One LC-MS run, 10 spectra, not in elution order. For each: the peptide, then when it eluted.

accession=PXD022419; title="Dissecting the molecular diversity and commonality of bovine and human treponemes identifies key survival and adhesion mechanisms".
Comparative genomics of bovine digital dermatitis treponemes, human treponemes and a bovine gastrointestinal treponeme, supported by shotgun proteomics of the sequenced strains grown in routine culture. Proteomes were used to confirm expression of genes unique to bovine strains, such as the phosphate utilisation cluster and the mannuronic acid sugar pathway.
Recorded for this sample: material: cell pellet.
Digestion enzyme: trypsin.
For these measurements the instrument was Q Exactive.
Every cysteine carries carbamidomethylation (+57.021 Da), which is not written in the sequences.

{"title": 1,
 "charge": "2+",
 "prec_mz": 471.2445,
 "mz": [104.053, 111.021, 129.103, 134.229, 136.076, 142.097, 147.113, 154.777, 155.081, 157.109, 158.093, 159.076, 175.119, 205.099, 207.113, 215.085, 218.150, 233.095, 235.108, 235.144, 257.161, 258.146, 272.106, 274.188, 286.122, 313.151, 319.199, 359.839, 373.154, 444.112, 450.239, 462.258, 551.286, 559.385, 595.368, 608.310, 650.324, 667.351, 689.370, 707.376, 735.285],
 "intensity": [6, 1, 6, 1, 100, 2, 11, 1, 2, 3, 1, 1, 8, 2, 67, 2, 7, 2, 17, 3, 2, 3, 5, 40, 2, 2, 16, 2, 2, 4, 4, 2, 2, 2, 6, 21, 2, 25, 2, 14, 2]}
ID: AYVGTMTAK - 99%
Peak assignments: 104.05 [imm M], 129.10 [y1-H2O], 136.08 [imm Y], 147.11 [y1], 159.08 [int GT], 205.10 [int TM-CO], 207.11 [a2], 215.09 [int TM-H2O], 218.15 [y2], 233.10 [int TM], 235.11 [b2], 258.15 [int VGT], 319.20 [y3], 450.24 [y4], 551.29 [y5], 608.31 [y6], 689.37 [y7-H2O], 707.38 [y7]
Retention time: 25.5 min

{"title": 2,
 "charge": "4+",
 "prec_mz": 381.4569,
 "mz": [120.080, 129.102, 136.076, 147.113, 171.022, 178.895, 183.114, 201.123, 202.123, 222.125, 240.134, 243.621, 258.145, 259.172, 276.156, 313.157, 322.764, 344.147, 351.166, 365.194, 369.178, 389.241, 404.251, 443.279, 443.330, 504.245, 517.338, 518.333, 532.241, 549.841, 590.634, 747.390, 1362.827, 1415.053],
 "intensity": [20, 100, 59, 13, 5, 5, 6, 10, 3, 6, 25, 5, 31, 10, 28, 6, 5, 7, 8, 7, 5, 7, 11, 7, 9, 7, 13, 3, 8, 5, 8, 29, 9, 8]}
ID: EKEYLLDDIKEK - 99%
Peak assignments: 129.10 [y1-H2O], 136.08 [imm Y], 147.11 [y1], 240.13 [b2-H2O], 258.15 [b2], 259.17 [y4^2+], 276.16 [y2], 344.15 [int LDD], 365.19 [y6-H2O^2+], 369.18 [b3-H2O], 404.25 [y3], 517.34 [y4], 532.24 [b4-H2O], 747.39 [y6]
Retention time: 37.5 min

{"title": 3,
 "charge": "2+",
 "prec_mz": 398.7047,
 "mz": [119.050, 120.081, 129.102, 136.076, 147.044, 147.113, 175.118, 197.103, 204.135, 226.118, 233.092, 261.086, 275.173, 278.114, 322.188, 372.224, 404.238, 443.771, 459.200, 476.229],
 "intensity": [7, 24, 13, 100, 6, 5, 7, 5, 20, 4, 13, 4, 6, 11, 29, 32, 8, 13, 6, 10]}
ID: YNFPAGK - 98%
Peak assignments: 120.08 [imm F], 129.10 [y1-H2O], 136.08 [imm Y], 147.11 [y1], 204.14 [y2], 226.12 [int PAG], 261.09 [b2-NH3], 275.17 [y3], 278.11 [b2], 372.22 [y4]
Retention time: 30.9 min

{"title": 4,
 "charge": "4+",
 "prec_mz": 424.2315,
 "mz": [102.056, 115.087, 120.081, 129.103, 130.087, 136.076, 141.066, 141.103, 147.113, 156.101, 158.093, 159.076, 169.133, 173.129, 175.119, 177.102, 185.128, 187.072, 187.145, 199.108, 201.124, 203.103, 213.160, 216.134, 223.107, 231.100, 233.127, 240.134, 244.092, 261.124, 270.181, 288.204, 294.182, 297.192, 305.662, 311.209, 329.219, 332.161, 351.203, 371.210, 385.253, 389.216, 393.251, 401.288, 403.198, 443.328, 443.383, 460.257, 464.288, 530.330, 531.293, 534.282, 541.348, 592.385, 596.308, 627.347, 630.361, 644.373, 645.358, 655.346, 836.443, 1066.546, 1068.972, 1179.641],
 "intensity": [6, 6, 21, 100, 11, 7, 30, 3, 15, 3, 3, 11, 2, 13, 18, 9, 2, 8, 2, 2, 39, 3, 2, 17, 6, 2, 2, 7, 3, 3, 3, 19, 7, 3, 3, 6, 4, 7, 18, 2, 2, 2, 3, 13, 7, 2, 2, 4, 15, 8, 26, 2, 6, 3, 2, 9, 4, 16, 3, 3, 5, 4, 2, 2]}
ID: ADISKLTEDEKIGFK - 99%
Peak assignments: 102.06 [imm E], 120.08 [imm F], 129.10 [y1-H2O], 130.09 [y1-NH3], 147.11 [y1], 159.08 [a2], 187.07 [b2], 294.18 [y2], 311.21 [int ISK-H2O], 329.22 [int ISK], 351.20 [y3], 464.29 [y4], 592.39 [y5], 645.36 [y11-H2O^2+], 836.44 [y7], 1066.55 [y9], 1179.64 [y10]
Retention time: 42.4 min

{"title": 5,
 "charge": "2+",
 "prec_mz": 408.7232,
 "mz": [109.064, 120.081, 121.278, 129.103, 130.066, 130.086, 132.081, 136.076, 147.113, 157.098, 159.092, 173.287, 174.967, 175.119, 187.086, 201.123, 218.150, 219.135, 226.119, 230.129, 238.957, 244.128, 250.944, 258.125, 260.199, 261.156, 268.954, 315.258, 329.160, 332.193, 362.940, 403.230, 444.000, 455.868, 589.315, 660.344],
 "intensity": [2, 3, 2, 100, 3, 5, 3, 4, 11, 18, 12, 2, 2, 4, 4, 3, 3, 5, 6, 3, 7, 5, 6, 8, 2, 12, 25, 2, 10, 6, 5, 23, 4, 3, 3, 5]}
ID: GVAWAANK - 99%
Peak assignments: 129.10 [a2], 130.09 [y1-NH3], 147.11 [y1], 157.10 [b2], 159.09 [imm W], 230.13 [int AW-CO], 244.13 [y2-NH3], 258.13 [int AW], 261.16 [y2], 329.16 [int AWA], 332.19 [y3], 403.23 [y4], 589.32 [y5], 660.34 [y6]
Retention time: 27.1 min

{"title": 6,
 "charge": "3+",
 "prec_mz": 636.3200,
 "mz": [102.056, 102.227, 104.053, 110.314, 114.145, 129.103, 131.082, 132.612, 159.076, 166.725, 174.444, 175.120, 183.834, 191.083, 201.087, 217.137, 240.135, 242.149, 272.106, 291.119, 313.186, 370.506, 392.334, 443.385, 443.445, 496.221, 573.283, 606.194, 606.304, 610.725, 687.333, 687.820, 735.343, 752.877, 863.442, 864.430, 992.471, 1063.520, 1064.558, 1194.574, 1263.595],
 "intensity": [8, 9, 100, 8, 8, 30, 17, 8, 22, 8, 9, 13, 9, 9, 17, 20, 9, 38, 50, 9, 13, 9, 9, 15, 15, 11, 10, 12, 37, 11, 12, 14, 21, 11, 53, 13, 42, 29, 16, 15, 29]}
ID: ASMILQAEAEKESAICR - 99%
Peak assignments: 102.06 [imm E], 104.05 [imm M], 131.08 [a2], 159.08 [b2], 175.12 [y1], 201.09 [int AE], 242.15 [int LQ], 272.11 [b3-H2O], 313.19 [int LQA], 606.30 [y5], 687.33 [y12-H2O^2+], 687.82 [y12-NH3^2+], 735.34 [y6], 752.88 [y13^2+], 863.44 [y7], 992.47 [y8], 1063.52 [y9], 1263.60 [y11]
Retention time: 43.7 min

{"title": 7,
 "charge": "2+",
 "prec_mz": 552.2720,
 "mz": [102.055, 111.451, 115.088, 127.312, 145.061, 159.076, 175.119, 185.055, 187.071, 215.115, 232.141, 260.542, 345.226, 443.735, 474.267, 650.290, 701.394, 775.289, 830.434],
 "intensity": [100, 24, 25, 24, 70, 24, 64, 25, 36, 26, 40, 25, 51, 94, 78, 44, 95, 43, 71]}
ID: SGEENIELGR - 99%
Peak assignments: 102.06 [imm E], 145.06 [b2], 159.08 [int GE-CO], 175.12 [y1], 187.07 [int GE], 215.12 [y2-NH3], 232.14 [y2], 345.23 [y3], 474.27 [y4], 701.39 [y6], 830.43 [y7]
Retention time: 31.5 min

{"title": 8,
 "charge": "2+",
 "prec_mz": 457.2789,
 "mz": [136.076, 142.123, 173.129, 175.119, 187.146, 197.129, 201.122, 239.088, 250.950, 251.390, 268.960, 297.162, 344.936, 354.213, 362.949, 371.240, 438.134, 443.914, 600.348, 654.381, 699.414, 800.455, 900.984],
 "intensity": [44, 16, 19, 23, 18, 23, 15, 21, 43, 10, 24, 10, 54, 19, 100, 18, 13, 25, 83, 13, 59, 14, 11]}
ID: LTVTQPVR - 99%
Peak assignments: 175.12 [y1], 187.15 [a2], 197.13 [b2-H2O], 354.21 [y3-NH3], 371.24 [y3], 600.35 [y5], 699.41 [y6], 800.46 [y7]
Retention time: 28.7 min

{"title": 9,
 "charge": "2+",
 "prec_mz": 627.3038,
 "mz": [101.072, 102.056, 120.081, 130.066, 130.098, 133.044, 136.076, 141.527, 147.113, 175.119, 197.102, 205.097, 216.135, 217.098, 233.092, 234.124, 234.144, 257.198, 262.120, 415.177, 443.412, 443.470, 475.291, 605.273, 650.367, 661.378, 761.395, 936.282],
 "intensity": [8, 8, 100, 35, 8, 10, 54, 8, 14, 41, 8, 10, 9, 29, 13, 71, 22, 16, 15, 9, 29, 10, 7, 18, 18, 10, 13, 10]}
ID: NFGCNSVQLSK - 99%
Peak assignments: 101.07 [imm Q], 120.08 [imm F], 133.04 [imm C(cam)], 147.11 [y1], 205.10 [int FG], 216.14 [y2-H2O], 234.12 [a2], 234.14 [y2], 262.12 [b2], 475.29 [y4], 661.38 [y6]
Retention time: 34.5 min

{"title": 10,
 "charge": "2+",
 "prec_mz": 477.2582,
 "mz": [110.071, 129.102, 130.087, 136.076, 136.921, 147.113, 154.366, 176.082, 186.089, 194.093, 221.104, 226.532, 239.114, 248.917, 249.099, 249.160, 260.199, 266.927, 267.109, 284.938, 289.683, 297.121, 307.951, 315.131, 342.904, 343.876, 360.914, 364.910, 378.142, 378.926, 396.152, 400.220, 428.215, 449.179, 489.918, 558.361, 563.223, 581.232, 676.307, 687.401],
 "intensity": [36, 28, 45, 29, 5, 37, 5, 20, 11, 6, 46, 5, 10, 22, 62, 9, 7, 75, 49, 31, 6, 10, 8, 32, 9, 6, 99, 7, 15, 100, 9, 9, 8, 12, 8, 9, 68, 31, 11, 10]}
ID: EHEANLIK - 99%
Peak assignments: 110.07 [imm H], 129.10 [y1-H2O], 130.09 [y1-NH3], 147.11 [y1], 186.09 [int AN], 239.11 [a2], 249.10 [b2-H2O], 260.20 [y2], 267.11 [b2], 297.12 [int EAN-H2O], 315.13 [int EAN], 378.14 [b3-H2O], 396.15 [b3], 428.22 [int EANL], 449.18 [b4-H2O], 558.36 [y5], 563.22 [b5-H2O], 581.23 [b5], 676.31 [b6-H2O], 687.40 [y6]
Retention time: 19.9 min